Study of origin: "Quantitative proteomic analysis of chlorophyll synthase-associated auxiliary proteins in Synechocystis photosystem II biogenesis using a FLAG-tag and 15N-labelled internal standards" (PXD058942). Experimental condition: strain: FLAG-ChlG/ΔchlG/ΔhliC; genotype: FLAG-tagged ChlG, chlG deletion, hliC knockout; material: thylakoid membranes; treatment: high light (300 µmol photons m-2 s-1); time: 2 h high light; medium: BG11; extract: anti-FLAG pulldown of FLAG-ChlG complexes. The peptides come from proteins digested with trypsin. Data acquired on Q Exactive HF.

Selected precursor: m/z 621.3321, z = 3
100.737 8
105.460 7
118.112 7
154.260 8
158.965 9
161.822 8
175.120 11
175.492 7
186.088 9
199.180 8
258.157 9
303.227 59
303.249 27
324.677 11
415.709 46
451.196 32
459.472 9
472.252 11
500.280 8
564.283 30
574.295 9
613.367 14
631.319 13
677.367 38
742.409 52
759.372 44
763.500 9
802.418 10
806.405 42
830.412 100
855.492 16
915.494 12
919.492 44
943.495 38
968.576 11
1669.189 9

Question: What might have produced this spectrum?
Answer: RATGSTGQALLELLEM[Oxidation]R, 0.99

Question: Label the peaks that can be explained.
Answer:
175.120: y1
186.088: int GQ
258.157: y2-CH4SO
415.709: b9++
451.196: y3
472.252: b10++
500.280: y4-CH4SO
564.283: y4
574.295: b6
613.367: y5-CH4SO
631.319: b7
677.367: y5
742.409: y6-CH4SO
759.372: b8
802.418: a9
806.405: y6
830.412: b9
855.492: y7-CH4SO
919.492: y7
943.495: b10
968.576: y8-CH4SO

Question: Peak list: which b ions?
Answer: b6, b7, b8, b9 and b10.

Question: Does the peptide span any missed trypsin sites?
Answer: 1 altogether: after R1.